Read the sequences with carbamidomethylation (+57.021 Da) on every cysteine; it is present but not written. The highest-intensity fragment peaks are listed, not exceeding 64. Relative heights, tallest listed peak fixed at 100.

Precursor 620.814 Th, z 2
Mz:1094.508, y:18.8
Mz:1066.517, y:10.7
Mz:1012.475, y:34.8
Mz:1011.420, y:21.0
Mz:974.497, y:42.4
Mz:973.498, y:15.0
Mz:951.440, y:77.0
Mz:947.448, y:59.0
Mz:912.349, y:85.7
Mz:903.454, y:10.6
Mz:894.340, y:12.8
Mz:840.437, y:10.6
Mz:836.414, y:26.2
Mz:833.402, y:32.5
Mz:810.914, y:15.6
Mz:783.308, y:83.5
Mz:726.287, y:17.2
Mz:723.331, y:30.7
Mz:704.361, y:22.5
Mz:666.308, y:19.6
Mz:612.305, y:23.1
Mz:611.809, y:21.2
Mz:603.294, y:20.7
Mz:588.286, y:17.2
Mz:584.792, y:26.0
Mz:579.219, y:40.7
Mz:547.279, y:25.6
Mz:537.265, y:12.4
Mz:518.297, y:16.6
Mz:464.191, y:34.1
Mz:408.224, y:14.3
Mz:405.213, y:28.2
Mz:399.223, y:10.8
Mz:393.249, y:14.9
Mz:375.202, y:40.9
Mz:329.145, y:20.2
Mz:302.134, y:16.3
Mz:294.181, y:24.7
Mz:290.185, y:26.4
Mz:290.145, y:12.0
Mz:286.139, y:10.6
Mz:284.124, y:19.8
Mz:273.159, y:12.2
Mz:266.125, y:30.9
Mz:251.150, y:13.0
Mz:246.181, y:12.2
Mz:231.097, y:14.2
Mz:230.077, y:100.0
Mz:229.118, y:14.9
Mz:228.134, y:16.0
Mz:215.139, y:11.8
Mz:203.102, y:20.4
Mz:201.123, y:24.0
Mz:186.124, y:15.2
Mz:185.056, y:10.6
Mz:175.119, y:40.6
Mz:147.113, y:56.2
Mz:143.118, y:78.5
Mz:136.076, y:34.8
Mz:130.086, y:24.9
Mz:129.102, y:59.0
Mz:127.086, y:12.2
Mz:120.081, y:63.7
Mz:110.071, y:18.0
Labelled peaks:
y1 +K: 147.113
y2 +F: 294.181
y3 +N: 408.224
y4 +E: 537.265
y5 +E: 666.308
y6 +G: 723.331
y7 +L: 836.414
y8 +D: 951.440
y9(2+) +K(me): 547.279
b2 +FK(me): 290.185
b3 +D: 405.213
b4 +L: 518.297
b6 +GE: 704.361
b7 +E: 833.402
b8 +N: 947.448
b9 +F: 1094.508
y1-18: 129.102
y1-17: 130.086
b2-17: 273.159
a9: 1066.517
parent-18(2+): 611.809
parent-17(2+): 612.305
int DLG: 286.139
imm. F: 120.081
Leading candidate: FK(me)DLGEENFK (prob. 0.90)
Modifications: methylation on K2 | Monoisotopic mass: 1239.6136 Da | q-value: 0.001 | From protein: Albumin (ALB, P02768) | Order taken from the database: none

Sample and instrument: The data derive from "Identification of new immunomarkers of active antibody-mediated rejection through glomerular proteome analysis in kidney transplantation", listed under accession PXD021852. The sample was prepared from Homo sapiens. Conditions of this sample: material: laser-microdissected glomeruli from FFPE kidney allograft biopsy. The digest was prepared with trypsin. For these measurements the instrument was Orbitrap Fusion Lumos.